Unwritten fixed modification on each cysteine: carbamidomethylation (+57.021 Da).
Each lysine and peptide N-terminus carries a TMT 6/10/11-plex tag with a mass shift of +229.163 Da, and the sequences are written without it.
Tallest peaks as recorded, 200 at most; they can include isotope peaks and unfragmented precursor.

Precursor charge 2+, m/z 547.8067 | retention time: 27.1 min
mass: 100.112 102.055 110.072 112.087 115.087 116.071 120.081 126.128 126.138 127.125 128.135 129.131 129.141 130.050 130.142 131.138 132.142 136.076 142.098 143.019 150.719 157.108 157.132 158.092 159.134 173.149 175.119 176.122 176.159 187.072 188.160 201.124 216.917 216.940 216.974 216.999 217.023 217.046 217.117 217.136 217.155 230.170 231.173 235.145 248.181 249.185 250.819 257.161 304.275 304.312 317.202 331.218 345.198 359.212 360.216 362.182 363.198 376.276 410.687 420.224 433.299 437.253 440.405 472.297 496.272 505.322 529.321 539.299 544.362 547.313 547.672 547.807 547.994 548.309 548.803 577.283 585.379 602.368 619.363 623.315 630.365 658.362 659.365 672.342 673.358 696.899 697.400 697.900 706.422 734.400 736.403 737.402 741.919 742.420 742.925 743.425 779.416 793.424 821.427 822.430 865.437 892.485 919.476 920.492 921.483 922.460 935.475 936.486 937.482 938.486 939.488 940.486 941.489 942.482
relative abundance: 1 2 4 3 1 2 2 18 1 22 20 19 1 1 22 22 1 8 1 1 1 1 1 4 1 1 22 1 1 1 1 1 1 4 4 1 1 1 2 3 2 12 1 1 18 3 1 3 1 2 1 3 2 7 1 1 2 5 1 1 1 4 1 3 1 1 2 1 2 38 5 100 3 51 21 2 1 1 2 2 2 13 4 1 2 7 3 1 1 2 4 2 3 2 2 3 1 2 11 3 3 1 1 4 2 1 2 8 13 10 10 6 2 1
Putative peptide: EIGEYVR (confidence 0.99)
Molecular formula: C46[13C]4H80N11[15N]O15; Mass error: +1.6 ppm; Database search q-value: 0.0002; Protein match: H/ACA ribonucleoprotein complex subunit DKC1 (Dkc1, P40615); Protein positions: 83-89; Neutral mass: 1093.599 Da
Ion assignments: 175.119 -> y1; 437.253 -> y3; 623.315 -> y5; 736.403 -> y6; 359.212 -> b1; 472.297 -> b2; 529.321 -> b3; 658.362 -> b4; 821.427 -> b5; 920.492 -> b6; 157.108 -> y1-H2O; 158.092 -> y1-NH3; 257.161 -> y2-NH3; 420.224 -> y3-NH3; 331.218 -> a1; 630.365 -> a4; 539.299 -> precursor-NH3++; 547.807 -> precursor++; 102.055 -> E immonium; 112.087 -> R-NH3 immonium; 136.076 -> Y immonium; 230.170 -> tag ion; 126.128 -> reporter ion; 127.125 -> reporter ion; 128.135 -> reporter ion; 129.131 -> reporter ion; 129.141 -> reporter ion; 130.142 -> reporter ion; 131.138 -> reporter ion; 132.142 -> reporter ion 13C; 176.122 -> y1 13C; 231.173 -> tag ion 13C; 360.216 -> b1 13C; 548.309 -> precursor++ 13C; 659.365 -> b4 13C; 737.402 -> y6 13C; 822.430 -> b5 13C

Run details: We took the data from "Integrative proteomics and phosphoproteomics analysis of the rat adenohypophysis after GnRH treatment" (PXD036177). The sample was sourced from Rattus norvegicus. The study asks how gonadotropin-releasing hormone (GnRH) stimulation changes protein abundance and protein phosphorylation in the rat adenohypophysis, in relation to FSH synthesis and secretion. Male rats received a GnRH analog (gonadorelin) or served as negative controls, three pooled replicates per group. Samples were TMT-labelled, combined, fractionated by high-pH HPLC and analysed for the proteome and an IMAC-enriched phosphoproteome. Protease: trypsin. The measurements used Q Exactive HF as the mass spectrometer and HCD for fragmentation.